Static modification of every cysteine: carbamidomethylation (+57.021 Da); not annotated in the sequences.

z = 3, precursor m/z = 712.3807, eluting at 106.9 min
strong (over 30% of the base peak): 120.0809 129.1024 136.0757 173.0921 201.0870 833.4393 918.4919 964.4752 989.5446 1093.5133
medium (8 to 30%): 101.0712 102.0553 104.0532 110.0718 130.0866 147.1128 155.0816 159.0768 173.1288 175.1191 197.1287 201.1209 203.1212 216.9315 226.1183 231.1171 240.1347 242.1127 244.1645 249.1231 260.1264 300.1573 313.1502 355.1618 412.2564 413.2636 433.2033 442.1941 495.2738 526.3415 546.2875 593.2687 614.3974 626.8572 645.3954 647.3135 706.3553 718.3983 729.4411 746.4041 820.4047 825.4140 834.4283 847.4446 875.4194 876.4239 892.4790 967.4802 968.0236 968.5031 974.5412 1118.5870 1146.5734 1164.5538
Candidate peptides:
  AEVPARPAPQEPYDVVLQR (prob. 0.90)
Mods: none; Molecular formula: C95H151N27O29; Theoretical neutral mass: 2134.1171 Da; Share of listed intensity explained: 36%; Protein: Membrane-associated guanylate kinase, WW and PDZ domain-containing protein 3 (MAGI3, Q5TCQ9); Protein positions: 838-856; Precursor neutral mass: 2134.120 Da
Peaks accounted for:
- 918.49: y16++
- 201.09: b2+
- 989.54: y8+
- 173.09: a2+
- 136.08: Y immonium
- 175.12: y1+
- 1146.57: b11+
- 101.07: Q immonium
- 614.40: y5+
- 968.02: y17++
- 102.06: E immonium
- 1118.59: y9+
- 495.27: y8++
- 892.48: y7+
- 300.16: b3+
- 355.16: internal PQE
Probably co-isolated: TGTAEMSSILEER, 2+, precursor 712.34. Ions: b2+ 159.08, b3+ 260.13, y3+ 433.20, y4+ 546.29, y6+ 746.40, y7+ 833.44, y8+ 964.48, y9+ 1093.51, y10+ 1164.55

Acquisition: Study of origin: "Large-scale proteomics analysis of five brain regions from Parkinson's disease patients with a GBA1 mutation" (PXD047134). Derived from Homo sapiens. Sample conditions: material: brain tissue; clinical group: idiopathic Parkinson's disease. Protein cleavage by trypsin. Precursors were fragmented using HCD; instrument: Q Exactive HF.